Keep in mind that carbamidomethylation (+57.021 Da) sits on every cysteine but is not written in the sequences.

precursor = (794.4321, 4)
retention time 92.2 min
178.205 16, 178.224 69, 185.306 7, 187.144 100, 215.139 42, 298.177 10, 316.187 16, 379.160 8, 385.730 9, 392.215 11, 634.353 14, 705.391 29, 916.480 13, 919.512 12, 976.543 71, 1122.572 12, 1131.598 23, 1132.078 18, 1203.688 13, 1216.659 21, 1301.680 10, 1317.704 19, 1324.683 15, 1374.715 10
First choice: TLTIVDTGIGMTK[GG]ADLINNLGTIAK[GG]SGTK (0.15); alternatively TLTLVDTGIGMTK[GG]ADLINNLGTIAK[GG]SGTK (0.15)
The sequence fits with Ile and with Leu.
Precursor neutral mass: 3173.699 Da
Interpreted peaks for the leading candidate:
ion	m/z
a2	187.144
y9	976.543
b2	215.139
y6	705.391
y12	1317.704
b3	316.187
y5	634.353
y4	392.215
b3-H2O	298.177

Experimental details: The sample was obtained from Homo sapiens. The protease used was trypsin. These are HCD spectra acquired on Orbitrap Fusion Lumos.